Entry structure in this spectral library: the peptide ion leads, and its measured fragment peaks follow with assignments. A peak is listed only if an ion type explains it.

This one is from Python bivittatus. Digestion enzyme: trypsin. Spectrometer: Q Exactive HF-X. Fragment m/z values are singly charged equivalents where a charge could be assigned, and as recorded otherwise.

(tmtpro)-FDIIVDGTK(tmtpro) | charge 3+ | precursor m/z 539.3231
1. 159.076   1 <internal GT>
2. 173.056   1 <internal DG>
3. 185.165   3 <internal IV-28>
4. 187.108   3 <internal VD-28>
5. 213.160   1 <internal IV>
6. 215.103   5 <internal VD>
7. 272.124   2 <internal VDG>
8. 305.214   5 <intact tag>
9. 328.187   2 <internal IVD>
10. 424.288   1 <a1>
11. 451.320   29 <y1>
12. 452.283   6 <b1>
13. 534.357   4 <y2-18>
14. 552.368   11 <y2>
15. 567.310   88 <b2>
16. 591.378   18 <y3-18>
17. 609.389   23 <y3>
18. 652.399   11 <a3>
19. 680.394   100 <b3>
20. 706.405   19 <y4-18>
21. 724.416   23 <y4>
22. 765.483   5 <a4>
23. 793.478   42 <b4>
24. 805.474   7 <y5-18>
25. 823.485   7 <y5>
26. 892.547   2 <b5>
27. 1007.573   1 <b6>
Confidence: 99%

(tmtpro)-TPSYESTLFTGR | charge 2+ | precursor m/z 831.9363
1. 158.092   3 <y1-17>
2. 175.119   7 <y1>
3. 305.214   7 <intact tag>
4. 333.188   3 <y3>
5. 378.267   10 <a1>
6. 406.262   37 <b1>
7. 477.198   4 <internal PSYE>
8. 480.257   4 <y4>
9. 590.347   3 <b3>
10. 593.340   3 <y5>
11. 753.411   4 <b4>
12. 781.420   14 <y7>
13. 882.453   7 <b5>
14. 910.462   4 <y8>
15. 1052.522   6 <b7-18>
16. 1070.533   3 <b7>
17. 1073.527   4 <y9>
18. 1160.558   4 <y10>
19. 1239.594   5 <y11-18>
20. 1257.611   57 <y11>
21. 1662.865   100 <precursor>
Confidence: 99%

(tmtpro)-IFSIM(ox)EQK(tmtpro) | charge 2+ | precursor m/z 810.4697
1. 305.214   53 <intact tag>
2. 390.303   47 <a1>
3. 418.299   100 <b1>
4. 451.320   53 <y1>
5. 565.367   33 <b2>
6. 579.379   27 <y2>
7. 634.388   11 <b3-18>
8. 652.399   42 <b3>
9. 708.421   23 <y3>
10. 737.488   32 <a4>
11. 747.473   14 <b4-18>
12. 765.484   30 <b4>
13. 791.459   44 <y4-64>
14. 848.521   16 <b5-64>
15. 904.542   14 <y5-64>
16. 977.567   16 <b6-64>
17. 991.575   20 <y6-64>
18. 1105.621   18 <b7-64>
19. 1138.642   42 <y7-64>
20. 1202.641   12 <y7>
21. 1619.929   47 <precursor>
Confidence: 99%

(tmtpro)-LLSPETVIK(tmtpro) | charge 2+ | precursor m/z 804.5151
1. 305.214   17 <intact tag>
2. 390.304   16 <a1>
3. 418.299   49 <b1>
4. 451.320   43 <y1>
5. 503.388   3 <a2>
6. 531.383   35 <b2>
7. 564.404   27 <y2>
8. 590.420   6 <a3>
9. 600.404   5 <b3-18>
10. 618.415   42 <b3>
11. 663.473   10 <y3>
12. 764.520   12 <y4>
13. 844.511   9 <b5>
14. 927.546   3 <b6-18>
15. 945.557   11 <b6>
16. 990.616   40 <y6>
17. 1026.616   7 <b7-18>
18. 1044.626   13 <b7>
19. 1077.648   17 <y7>
20. 1157.710   12 <b8>
21. 1190.731   13 <y8>
22. 1608.023   100 <precursor>
Confidence: 99%